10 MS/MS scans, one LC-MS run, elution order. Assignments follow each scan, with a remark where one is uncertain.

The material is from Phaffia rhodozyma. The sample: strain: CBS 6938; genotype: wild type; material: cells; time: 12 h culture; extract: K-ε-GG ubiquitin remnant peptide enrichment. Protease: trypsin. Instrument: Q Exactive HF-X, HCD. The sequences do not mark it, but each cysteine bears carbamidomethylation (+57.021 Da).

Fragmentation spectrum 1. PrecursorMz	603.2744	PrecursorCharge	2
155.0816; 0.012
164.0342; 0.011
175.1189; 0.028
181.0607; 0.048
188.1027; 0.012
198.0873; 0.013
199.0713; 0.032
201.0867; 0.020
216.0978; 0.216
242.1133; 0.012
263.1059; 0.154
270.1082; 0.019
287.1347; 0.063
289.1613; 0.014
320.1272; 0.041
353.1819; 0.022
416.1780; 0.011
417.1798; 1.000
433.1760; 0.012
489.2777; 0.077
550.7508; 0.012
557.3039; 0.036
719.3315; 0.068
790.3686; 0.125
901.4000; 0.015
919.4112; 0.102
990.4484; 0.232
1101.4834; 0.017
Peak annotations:
- y1 +R, 175.1189
- y2 +N, 289.1613
- y4 +SI, 489.2777
- y6 +DD, 719.3315
- y7 +A, 790.3686
- y8 +E, 919.4112
- y9 +A, 990.4484
- b2 +SQ, 216.0978
- b3 +A, 287.1347
- b4 +E, 416.1780
- y8-H2O, 901.4000
- y10-NH3, 1101.4834
- y10-H2O++, 550.7508
- b2-H2O, 198.0873
- b2-NH3, 199.0713
- b3-NH3, 270.1082
- a2, 188.1027
- internal AE, 201.0867
Proposed peptides:
1. SQAEADDSINR, probability 99%
Explained intensity: 44%
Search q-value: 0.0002
From protein: 40S ribosomal protein S21 (A0A0F7SQ05)
Location: 61-71

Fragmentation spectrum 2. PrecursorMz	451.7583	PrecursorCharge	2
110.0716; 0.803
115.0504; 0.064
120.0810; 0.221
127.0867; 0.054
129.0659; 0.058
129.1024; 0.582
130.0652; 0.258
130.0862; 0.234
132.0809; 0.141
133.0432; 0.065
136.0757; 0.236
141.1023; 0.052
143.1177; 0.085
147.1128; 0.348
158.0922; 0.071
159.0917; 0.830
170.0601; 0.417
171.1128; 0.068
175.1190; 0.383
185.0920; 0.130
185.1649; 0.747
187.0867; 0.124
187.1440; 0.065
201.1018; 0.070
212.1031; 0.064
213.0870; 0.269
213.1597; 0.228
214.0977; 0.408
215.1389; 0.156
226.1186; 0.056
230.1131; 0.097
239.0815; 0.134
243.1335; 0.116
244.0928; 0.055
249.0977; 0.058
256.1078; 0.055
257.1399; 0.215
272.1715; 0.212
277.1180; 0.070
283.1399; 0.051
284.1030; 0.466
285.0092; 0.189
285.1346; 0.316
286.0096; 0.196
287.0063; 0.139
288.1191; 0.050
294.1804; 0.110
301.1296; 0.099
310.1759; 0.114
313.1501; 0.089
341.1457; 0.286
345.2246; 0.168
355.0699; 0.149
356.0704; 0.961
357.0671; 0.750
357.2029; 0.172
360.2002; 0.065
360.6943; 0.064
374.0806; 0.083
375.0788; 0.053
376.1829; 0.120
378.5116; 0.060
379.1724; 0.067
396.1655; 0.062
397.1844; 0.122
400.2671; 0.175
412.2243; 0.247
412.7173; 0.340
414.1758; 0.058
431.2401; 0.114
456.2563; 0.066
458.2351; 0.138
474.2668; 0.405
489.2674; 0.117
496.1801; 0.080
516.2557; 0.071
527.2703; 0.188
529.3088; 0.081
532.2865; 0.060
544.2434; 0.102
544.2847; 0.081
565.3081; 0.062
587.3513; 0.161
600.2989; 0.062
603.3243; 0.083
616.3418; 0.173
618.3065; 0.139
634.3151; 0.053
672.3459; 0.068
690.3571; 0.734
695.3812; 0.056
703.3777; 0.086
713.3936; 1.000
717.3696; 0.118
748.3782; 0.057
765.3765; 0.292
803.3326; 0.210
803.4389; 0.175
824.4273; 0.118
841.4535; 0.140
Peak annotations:
- y1 +K, 147.1128
- y2 +F, 294.1804
- y3 +H, 431.2401
- y4 +T, 532.2865
- y5 +A, 603.3243
- y6 +S, 690.3571
- y7 +L, 803.4389
- b2 +VL, 213.1597
- y1-H2O, 129.1024
- y1-NH3, 130.0862
- y6-H2O, 672.3459
- a2, 185.1649
- internal SATH, 397.1844
- immonium H, 110.0716
- immonium F, 120.0810
Proposed peptides:
1. VLSATHFK, probability 99%
Explained intensity: 24%
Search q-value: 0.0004
From protein: Vacuolar protein sorting-associated protein 4 (A0A0F7SGK4)
Location: 359-366
Probable second peptide in the scan: WNPDQPSEKPR/3 at m/z 451.89, with y1 175.1190, y2 272.1715, b2 301.1296, y3 400.2671, y4 529.3088, y5 616.3418, y6 713.3936, y7 841.4535

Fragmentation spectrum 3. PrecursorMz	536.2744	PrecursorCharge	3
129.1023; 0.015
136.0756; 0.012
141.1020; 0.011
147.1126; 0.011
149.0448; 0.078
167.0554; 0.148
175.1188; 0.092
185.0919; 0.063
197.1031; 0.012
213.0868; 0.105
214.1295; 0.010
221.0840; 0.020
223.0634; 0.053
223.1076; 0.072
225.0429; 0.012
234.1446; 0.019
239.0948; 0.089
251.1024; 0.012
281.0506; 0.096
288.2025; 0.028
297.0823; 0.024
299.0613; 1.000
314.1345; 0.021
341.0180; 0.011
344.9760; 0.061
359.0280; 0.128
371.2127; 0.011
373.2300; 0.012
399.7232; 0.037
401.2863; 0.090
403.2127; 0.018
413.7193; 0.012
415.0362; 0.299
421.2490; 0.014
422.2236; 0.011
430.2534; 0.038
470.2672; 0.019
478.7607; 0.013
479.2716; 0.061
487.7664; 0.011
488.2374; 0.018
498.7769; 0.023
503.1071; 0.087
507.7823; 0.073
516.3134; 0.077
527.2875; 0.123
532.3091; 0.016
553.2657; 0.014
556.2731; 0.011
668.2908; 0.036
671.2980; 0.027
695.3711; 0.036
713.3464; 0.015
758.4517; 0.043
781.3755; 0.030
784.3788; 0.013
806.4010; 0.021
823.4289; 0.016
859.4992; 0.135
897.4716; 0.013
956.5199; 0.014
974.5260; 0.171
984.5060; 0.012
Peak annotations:
- y1 +K, 147.1126
- y2 +S, 234.1446
- y4 +ST, 422.2236
- y5 +M, 553.2657
- y6 +D, 668.2908
- y7 +I, 781.3755
- b2 +GR, 214.1295
- b5 +PCK[+114.0429], 713.3464
- b6++ +I, 413.7193
- b7++ +I, 470.2672
- y1-H2O, 129.1023
- b2-NH3, 197.1031
Proposed peptides:
1. GRPCK[+114.0429]IIDMSTSK, probability 90%
Explained intensity: 5%
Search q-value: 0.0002
From protein: Eukaryotic translation initiation factor 5A (A0A0F7SQT9)
Location: 38-50

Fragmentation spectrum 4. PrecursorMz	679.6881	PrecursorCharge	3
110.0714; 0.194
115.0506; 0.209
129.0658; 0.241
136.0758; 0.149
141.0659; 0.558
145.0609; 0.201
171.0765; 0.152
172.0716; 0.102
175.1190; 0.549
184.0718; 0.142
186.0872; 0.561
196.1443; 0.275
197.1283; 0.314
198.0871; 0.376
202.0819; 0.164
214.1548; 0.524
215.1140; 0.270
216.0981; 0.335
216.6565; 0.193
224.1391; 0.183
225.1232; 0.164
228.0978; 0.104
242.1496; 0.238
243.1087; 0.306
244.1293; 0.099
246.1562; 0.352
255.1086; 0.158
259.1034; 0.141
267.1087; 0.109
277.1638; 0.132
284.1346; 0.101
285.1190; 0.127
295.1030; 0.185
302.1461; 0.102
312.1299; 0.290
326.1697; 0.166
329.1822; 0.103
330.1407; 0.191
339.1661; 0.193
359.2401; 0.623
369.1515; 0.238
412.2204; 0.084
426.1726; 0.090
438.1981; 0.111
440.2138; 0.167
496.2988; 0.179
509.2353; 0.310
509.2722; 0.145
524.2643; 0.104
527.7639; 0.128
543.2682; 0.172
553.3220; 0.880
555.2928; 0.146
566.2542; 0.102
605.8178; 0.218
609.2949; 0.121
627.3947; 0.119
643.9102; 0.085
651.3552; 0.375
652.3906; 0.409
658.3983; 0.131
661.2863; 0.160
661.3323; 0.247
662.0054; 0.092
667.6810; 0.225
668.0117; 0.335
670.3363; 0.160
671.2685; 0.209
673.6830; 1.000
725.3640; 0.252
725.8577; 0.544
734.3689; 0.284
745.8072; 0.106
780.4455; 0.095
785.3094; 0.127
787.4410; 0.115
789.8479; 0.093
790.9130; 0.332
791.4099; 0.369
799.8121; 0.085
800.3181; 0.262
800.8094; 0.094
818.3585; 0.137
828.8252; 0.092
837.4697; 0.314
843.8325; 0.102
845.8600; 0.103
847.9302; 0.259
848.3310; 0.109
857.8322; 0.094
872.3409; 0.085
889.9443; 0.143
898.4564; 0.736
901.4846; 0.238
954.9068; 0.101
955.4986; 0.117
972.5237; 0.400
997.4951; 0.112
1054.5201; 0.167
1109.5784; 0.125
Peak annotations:
- y1 +R, 175.1190
- y4 +K[+114.0429]QL, 658.3983
- y5 +E, 787.4410
- y6 +N, 901.4846
- y7 +A, 972.5237
- y8 +H, 1109.5784
- y8++, 555.2928
- y9++ +T, 605.8178
- y10++ +E, 670.3363
- y11++ +Q, 734.3689
- y12++ +L, 790.9130
- y13++ +N, 847.9302
- y14++ +T, 898.4564
- b2 +QL, 242.1496
- y7-NH3, 955.4986
- y10-H2O++, 661.3323
- y11-H2O++, 725.3640
- y11-NH3++, 725.8577
- y14-NH3++, 889.9443
- b2-H2O, 224.1391
- b2-NH3, 225.1232
- b3-NH3, 326.1697
- b4-NH3, 440.2138
- b9-H2O++, 524.2643
- a2, 214.1548
- parent-H2O+++, 673.6830
- internal LTN, 329.1822
- immonium H, 110.0714
- y12++ 13C, 791.4099
Proposed peptides:
1. QLTNLQETHANEK[+114.0429]QLR, probability 99%
Explained intensity: 36%
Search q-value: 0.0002
From protein: Kelch repeat-containing proteins (A0A0F7SWA7)
Location: 923-938

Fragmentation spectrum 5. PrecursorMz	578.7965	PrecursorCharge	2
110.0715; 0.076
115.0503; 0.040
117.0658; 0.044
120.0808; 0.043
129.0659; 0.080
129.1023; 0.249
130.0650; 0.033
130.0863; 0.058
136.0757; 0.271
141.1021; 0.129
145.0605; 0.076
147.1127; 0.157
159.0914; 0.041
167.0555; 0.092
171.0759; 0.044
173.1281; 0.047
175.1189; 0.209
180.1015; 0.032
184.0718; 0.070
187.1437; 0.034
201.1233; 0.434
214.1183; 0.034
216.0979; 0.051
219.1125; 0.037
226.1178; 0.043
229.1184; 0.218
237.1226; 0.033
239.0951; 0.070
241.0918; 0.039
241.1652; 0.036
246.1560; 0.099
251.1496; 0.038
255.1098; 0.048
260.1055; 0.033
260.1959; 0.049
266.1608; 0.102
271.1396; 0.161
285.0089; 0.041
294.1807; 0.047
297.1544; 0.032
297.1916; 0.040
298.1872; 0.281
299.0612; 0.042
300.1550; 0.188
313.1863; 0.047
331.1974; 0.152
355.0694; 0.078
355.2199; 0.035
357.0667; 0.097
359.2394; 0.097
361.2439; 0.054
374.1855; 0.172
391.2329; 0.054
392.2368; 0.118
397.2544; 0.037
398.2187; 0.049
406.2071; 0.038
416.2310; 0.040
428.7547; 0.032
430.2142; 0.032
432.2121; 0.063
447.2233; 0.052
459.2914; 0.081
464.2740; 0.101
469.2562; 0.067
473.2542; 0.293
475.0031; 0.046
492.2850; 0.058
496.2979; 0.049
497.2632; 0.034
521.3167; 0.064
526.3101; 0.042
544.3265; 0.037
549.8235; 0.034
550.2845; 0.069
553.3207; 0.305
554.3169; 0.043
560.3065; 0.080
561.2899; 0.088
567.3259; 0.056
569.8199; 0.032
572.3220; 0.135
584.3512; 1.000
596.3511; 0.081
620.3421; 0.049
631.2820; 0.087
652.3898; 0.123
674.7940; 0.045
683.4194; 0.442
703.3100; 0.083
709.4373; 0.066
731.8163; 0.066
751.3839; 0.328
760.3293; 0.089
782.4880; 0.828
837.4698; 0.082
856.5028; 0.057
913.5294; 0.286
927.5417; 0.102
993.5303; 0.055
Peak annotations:
- y1 +K, 147.1127
- y2 +L, 260.1959
- y3 +T, 361.2439
- y4 +M, 492.2850
- y5 +Q, 620.3421
- y6 +M, 751.3839
- y7 +K[+114.0429], 993.5303
- y7++, 497.2632
- b2 +YK[+114.0429], 406.2071
- y1-H2O, 129.1023
- y1-NH3, 130.0863
- immonium Y, 136.0757
Proposed peptides:
1. YK[+114.0429]MQMTLK, probability 90%
Explained intensity: 13%
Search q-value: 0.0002

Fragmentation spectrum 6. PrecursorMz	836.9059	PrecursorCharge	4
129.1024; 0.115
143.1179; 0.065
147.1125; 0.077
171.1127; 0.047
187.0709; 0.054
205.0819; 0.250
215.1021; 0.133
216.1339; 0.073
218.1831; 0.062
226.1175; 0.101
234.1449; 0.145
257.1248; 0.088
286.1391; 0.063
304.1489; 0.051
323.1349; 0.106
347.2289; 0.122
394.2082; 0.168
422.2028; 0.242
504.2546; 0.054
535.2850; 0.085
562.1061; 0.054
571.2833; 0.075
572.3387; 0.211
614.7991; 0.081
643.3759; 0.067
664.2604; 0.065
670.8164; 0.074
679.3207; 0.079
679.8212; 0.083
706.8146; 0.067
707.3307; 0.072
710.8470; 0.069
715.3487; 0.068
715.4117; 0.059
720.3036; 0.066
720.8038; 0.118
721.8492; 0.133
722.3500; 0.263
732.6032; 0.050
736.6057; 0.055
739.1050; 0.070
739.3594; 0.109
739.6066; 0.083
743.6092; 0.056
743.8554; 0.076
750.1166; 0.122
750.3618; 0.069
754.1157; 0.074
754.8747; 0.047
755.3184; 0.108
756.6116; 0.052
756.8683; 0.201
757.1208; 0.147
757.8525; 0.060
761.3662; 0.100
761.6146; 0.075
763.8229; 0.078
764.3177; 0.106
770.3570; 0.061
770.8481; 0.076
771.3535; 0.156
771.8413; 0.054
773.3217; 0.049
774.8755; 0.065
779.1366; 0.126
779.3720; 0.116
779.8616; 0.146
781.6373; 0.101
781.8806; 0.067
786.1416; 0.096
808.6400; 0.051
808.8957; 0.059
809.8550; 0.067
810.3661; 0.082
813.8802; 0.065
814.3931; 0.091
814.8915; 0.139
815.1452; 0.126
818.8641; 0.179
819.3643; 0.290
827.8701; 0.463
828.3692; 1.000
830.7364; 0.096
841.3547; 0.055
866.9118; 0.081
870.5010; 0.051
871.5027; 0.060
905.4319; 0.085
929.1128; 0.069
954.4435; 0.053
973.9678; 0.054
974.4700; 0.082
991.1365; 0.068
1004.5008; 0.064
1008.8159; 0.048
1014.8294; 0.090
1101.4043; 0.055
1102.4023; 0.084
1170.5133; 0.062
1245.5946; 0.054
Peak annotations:
- y2 +DA, 205.0819
- y3 +V, 304.1489
- b3 +[-17.0265]-QPN, 323.1349
- b4 +V, 422.2028
- b5 +I, 535.2850
- b9, 1004.5008
- b10++ +H, 571.2833
- b11++ +S, 614.7991
- b12++ +E, 679.3207
- b18++, 973.9678
- b24+++, 905.4319
- b25+++ +A, 929.1128
- y2-H2O, 187.0709
- y3-H2O, 286.1391
- y15-H2O++, 754.8747
- a4, 394.2082
- b12++ 13C, 679.8212
- b18++ 13C, 974.4700
Proposed peptides:
1. [-17.0265]-QPNVIKPEDHSESSLSSKPQGNEK[+114.0429]AGGAAVDA, probability 80%
2. [-17.0265]-QPNVIKPEDHSESSLSSK[+114.0429]PQGNEKAGGAAVDA, probability 10%
The peaks do not settle the modification site.
From protein: Ammonium transporter (AMT1, A0A0F7SN95)
Location: 463-494

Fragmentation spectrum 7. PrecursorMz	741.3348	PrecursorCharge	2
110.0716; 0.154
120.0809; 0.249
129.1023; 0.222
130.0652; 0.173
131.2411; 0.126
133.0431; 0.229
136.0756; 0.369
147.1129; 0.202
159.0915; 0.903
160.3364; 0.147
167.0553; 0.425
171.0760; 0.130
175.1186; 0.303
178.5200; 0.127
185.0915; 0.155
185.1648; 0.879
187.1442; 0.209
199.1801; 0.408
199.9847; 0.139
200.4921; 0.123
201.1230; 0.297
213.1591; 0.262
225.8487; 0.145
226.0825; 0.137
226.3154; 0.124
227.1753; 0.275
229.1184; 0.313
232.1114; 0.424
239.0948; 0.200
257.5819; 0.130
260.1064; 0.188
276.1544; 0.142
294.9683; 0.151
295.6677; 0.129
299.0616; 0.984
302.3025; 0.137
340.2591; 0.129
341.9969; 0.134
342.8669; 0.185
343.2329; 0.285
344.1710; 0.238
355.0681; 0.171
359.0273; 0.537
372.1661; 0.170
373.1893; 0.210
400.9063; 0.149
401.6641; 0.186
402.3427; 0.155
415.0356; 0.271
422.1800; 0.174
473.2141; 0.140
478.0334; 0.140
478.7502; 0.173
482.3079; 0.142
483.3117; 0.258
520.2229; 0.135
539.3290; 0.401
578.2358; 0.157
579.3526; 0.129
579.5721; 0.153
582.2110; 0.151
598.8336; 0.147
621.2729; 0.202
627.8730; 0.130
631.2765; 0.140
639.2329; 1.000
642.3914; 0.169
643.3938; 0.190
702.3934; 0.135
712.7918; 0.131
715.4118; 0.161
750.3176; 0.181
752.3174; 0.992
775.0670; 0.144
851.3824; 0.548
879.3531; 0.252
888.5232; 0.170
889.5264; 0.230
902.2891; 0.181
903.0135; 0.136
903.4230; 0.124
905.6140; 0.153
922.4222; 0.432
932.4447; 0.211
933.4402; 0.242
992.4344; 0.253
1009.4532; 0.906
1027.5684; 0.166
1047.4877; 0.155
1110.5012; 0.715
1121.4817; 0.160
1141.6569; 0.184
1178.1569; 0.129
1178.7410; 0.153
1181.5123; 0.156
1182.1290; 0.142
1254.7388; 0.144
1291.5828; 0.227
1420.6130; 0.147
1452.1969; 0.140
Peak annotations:
- y1 +R, 175.1186
- y3 +CS, 422.1800
- y4 +C, 582.2110
- y5 +G, 639.2329
- y6 +L, 752.3174
- y7 +V, 851.3824
- y8 +A, 922.4222
- y9 +S, 1009.4532
- y10 +T, 1110.5012
- b4, 372.1661
- b5 +T, 473.2141
- b7 +SA, 631.2765
- y9-NH3, 992.4344
- a4, 344.1710
- immonium C(cam), 133.0431
- immonium W, 159.0915
Proposed peptides:
1. GGAWTSAVLGCCSR, probability 99%
Explained intensity: 29%
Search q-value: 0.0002
From protein: NAD/FAD-utilizing protein possibly involved in translation (A0A0F7SV64)
Location: 1027-1040

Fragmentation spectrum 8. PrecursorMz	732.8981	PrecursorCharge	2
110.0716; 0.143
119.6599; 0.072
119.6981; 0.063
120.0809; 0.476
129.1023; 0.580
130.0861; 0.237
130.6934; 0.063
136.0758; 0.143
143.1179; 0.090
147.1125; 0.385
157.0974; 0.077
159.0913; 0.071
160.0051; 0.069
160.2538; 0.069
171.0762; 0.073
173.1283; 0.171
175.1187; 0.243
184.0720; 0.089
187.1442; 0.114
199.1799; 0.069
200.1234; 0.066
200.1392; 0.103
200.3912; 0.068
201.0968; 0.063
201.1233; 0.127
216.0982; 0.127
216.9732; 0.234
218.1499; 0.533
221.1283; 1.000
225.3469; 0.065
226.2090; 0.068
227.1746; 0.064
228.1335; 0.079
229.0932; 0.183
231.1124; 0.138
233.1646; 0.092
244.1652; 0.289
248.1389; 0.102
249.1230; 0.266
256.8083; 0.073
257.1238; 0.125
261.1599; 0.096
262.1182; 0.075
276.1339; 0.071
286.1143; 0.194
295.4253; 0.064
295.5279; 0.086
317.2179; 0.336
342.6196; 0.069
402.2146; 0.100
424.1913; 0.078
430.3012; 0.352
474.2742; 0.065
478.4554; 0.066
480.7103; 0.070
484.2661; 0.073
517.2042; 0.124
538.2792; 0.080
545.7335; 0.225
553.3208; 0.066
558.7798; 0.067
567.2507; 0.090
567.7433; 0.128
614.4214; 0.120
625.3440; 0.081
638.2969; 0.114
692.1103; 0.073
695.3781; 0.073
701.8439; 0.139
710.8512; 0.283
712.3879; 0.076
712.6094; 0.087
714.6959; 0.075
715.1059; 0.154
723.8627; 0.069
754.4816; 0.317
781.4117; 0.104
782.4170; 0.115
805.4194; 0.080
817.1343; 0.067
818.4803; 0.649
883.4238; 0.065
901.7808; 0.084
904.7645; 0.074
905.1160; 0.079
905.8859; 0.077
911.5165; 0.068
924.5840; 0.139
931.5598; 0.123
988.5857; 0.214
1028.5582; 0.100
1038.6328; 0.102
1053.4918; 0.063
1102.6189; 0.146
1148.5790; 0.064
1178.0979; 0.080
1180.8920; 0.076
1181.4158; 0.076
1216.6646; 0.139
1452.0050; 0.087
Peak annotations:
- y1 +K, 147.1125
- y2 +A, 218.1499
- y3 +V, 317.2179
- y4 +I, 430.3012
- y6 +AI, 614.4214
- y8 +GM[+15.9949], 818.4803
- y9 +I, 931.5598
- y10 +G, 988.5857
- y11 +N, 1102.6189
- y12 +N, 1216.6646
- b2 +TF, 249.1230
- b11, 1148.5790
- y1-H2O, 129.1023
- y1-NH3, 130.0861
- y2-H2O, 200.1392
- y2-NH3, 201.1233
- y8-CH4SO, 754.4816
- y10-CH4SO, 924.5840
- y11-CH4SO, 1038.6328
- b2-H2O, 231.1124
- b5-NH3, 517.2042
- a2, 221.1283
- internal GIG, 228.1335
- internal NNG, 286.1143
- immonium F, 120.0809
Proposed peptides:
1. TFNNGIGM[+15.9949]AIIVAK, probability 99%
Explained intensity: 49%
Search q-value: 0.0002
From protein: Aminoimidazole ribonucleotide synthetase (A0A0F7SFQ7)
Location: 735-748

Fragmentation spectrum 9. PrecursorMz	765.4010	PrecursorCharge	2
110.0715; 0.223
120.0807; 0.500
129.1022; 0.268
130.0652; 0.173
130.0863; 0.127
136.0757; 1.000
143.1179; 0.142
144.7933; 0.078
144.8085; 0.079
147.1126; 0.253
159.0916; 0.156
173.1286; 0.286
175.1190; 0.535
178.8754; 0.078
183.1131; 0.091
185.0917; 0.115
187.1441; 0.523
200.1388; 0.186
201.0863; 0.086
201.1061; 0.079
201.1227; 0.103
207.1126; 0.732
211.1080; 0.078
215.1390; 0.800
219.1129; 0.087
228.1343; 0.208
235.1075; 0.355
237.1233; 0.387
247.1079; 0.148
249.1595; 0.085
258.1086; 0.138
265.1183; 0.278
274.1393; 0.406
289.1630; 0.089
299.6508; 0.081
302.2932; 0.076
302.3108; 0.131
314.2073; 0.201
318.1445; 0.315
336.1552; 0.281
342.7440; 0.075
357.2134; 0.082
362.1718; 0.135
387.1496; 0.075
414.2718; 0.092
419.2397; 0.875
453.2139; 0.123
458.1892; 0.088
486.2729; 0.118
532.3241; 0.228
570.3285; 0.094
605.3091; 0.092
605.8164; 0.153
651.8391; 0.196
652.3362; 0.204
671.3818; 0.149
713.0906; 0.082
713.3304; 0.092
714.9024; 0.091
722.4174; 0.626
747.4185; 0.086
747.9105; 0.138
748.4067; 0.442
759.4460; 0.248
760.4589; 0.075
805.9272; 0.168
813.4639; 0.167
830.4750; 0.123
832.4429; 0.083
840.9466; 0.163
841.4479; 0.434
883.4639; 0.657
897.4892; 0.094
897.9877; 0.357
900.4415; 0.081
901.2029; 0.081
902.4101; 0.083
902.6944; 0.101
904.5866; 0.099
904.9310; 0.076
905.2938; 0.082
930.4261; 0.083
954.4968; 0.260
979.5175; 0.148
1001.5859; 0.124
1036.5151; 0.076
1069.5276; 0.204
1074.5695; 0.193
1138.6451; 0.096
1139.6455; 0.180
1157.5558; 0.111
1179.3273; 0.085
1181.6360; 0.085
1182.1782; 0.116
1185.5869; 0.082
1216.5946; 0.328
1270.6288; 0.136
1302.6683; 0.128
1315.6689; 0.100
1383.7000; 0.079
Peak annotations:
- y1 +R, 175.1190
- y6, 671.3818
- y8 +PD, 883.4639
- y9 +A, 954.4968
- y10 +D, 1069.5276
- y11 +F, 1216.5946
- y12 +V, 1315.6689
- b2 +TL, 215.1390
- b3 +V, 314.2073
- a2, 187.1441
- internal VFD, 362.1718
- immonium F, 120.0807
Proposed peptides:
1. TLVFDAPDTNPIAR, probability 99%
Explained intensity: 22%
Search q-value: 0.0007
From protein: Kinesin-like protein (A0A0F7SWX4)
Location: 188-201

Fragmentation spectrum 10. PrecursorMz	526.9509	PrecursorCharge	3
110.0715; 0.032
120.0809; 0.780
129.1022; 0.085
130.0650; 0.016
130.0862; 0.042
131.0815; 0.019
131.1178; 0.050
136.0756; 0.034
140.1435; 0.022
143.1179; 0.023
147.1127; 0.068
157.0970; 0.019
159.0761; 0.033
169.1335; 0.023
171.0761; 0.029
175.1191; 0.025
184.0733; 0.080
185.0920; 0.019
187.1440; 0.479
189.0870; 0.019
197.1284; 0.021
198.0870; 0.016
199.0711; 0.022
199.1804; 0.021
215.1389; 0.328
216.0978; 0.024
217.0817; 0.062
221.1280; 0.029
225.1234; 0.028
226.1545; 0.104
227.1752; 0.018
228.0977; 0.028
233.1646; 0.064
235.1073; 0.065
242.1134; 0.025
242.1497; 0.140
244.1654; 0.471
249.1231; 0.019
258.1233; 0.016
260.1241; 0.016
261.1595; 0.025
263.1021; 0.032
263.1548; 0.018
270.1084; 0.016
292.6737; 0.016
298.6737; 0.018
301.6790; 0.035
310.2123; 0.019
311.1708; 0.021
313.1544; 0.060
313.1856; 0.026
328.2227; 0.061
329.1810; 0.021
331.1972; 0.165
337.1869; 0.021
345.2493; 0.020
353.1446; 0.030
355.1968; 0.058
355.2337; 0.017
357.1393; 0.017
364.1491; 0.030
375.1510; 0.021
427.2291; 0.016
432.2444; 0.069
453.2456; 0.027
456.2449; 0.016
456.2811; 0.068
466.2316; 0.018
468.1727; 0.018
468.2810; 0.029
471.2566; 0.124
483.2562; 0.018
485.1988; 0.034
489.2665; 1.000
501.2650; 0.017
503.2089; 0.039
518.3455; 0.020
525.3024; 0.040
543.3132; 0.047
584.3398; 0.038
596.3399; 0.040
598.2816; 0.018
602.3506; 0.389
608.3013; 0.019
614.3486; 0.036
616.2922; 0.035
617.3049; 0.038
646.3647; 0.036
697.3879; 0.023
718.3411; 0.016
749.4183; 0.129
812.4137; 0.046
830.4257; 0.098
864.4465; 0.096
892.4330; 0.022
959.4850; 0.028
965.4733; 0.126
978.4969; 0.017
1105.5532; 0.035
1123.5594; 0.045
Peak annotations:
- y1 +K, 147.1127
- y2 +P, 244.1654
- y3 +S, 331.1972
- y4 +T, 432.2444
- y5 +G, 489.2665
- y6 +L, 602.3506
- y6++, 301.6790
- y7 +F, 749.4183
- y8 +D, 864.4465
- y11 +SAT, 1123.5594
- b2 +TL, 215.1389
- b3 +L, 328.2227
- b4 +Q, 456.2811
- b5 +S, 543.3132
- b6 +A, 614.3486
- b8 +TD, 830.4257
- y1-H2O, 129.1022
- y1-NH3, 130.0862
- y2-H2O, 226.1545
- y3-H2O, 313.1856
- y3-H2O++, 157.0970
- y5-H2O, 471.2566
- y6-H2O, 584.3398
- y6-H2O++, 292.6737
- y11-H2O, 1105.5532
- y12-H2O++, 617.3049
- b2-H2O, 197.1284
- b3-H2O, 310.2123
- b5-H2O, 525.3024
- b6-H2O, 596.3399
- b7-H2O, 697.3879
- b8-H2O, 812.4137
- b9-H2O, 959.4850
- a2, 187.1440
- internal SA-CO, 131.0815
- internal SA, 159.0761
- internal TS-H2O, 171.0761
- internal SP, 185.0920
- internal TS, 189.0870
- internal QS-H2O, 198.0870
- internal TD-H2O, 199.0711
- internal LL-CO, 199.1804
- internal QS, 216.0978
- internal TD, 217.0817
- internal LL, 227.1752
- internal FL-CO, 233.1646
- internal DF-CO, 235.1073
- internal SAT-H2O, 242.1134
- internal LQ, 242.1497
- internal SAT, 260.1241
- internal FL, 261.1595
- internal DF, 263.1021
- internal LQS-H2O, 311.1708
- internal LQS, 329.1810
- internal LLQ, 355.2337
- internal TDF, 364.1491
- internal SATD, 375.1510
- immonium F, 120.0809
Proposed peptides:
1. TLLQSATDFLGTSPK, probability 99%
Explained intensity: 83%
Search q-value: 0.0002
From protein: ER membrane protein complex subunit 1 (A0A0F7SGE8)
Location: 163-177